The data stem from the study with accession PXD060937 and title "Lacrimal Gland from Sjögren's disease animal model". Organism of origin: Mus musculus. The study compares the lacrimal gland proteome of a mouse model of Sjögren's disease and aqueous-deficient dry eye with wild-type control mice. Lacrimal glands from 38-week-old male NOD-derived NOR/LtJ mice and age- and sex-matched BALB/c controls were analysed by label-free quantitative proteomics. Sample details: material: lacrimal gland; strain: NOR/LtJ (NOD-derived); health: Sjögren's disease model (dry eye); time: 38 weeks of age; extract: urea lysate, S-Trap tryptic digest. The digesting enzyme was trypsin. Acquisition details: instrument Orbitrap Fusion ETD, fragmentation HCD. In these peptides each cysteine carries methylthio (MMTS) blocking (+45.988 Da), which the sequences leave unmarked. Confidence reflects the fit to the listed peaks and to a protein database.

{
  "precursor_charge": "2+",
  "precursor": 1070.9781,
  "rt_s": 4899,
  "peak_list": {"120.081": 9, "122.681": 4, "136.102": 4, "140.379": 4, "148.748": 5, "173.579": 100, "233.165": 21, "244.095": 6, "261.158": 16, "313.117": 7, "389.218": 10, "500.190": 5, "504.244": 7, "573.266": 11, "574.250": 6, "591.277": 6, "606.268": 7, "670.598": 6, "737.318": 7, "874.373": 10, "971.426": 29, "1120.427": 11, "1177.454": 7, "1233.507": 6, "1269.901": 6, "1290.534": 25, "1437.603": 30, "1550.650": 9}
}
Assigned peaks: 606.268: y5 | 737.318: y6 +M | 874.373: y7 +H | 971.426: y8 +P | 1120.427: y9 +C | 1233.507: y10 +L | 1290.534: y11 +G | 1437.603: y12 +F | 1550.650: y13 +I | 261.158: b2 +FI | 389.218: b3 +Q | 504.244: b4 +D | 591.277: b5 +S | 573.266: b5-H2O | 574.250: b5-NH3 | 233.165: a2 | 244.095: int. QD | 120.081: imm(F)
Top candidate: FIQDSIFGLCPHMTEDNK
Estimated confidence: secure
Modified residues: only the fixed ones
Molecular formula: C93H141N23O29S3
Monoisotopic mass: 2139.9428 Da
Mass error: -0.5 ppm
Bond coverage: 12 of 17
Source protein: Protein disulfide-isomerase A3 (Pdia3, P27773)
Location: 235-252
Measured neutral mass: 2139.942 Da